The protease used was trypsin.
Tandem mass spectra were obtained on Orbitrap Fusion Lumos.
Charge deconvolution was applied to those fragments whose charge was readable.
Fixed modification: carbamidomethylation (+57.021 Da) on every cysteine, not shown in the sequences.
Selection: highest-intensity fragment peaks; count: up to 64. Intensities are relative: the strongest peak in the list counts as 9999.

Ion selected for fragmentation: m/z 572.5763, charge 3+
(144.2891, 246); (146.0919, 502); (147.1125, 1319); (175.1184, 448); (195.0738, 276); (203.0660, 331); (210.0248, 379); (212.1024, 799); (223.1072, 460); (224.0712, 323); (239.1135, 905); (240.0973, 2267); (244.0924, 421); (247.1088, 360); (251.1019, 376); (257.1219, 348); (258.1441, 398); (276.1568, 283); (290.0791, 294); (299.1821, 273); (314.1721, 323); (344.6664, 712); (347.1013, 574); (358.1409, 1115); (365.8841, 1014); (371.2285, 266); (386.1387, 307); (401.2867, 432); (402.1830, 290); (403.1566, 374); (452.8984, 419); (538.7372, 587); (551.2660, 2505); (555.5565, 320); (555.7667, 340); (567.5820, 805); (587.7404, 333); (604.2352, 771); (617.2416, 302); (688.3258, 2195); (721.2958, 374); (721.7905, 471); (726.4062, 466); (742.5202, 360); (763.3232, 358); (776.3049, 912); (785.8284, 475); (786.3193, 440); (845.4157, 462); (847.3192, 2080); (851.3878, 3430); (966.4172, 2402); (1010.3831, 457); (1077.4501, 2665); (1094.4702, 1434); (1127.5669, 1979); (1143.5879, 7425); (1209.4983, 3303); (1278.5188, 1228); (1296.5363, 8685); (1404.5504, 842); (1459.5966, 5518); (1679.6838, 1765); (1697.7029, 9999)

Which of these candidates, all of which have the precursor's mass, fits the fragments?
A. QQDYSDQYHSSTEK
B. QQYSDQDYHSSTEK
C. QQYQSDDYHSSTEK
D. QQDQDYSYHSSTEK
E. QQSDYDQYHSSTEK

QQYSDQDYHSSTEK, labeled B. b and y ions that find a matching peak: 9 for A, 12 for B, 10 for C, 8 for D and 9 for E.

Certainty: firm
Ions assigned: [(147.11, "y1"), (203.07, "int SD"), (223.11, "int YS-28"), (239.11, "b2-18"), (240.10, "b2-17"), (244.09, "int DQ"), (251.10, "int YS"), (257.12, "b2"), (258.14, "y2-18"), (276.16, "y2"), (344.67, "y6^2+"), (403.16, "b3-17"), (538.74, "y9-18^2+"), (551.27, "y5"), (604.24, "b5-18"), (688.33, "y6"), (721.30, "y12-18^2+"), (721.79, "y12-17^2+"), (776.30, "b13-18^2+"), (847.32, "b7-18"), (851.39, "y7"), (966.42, "y8"), (1010.38, "b8-18"), (1077.45, "y9-17"), (1094.47, "y9"), (1209.50, "y10"), (1278.52, "y11-18"), (1296.54, "y11"), (1459.60, "y12")]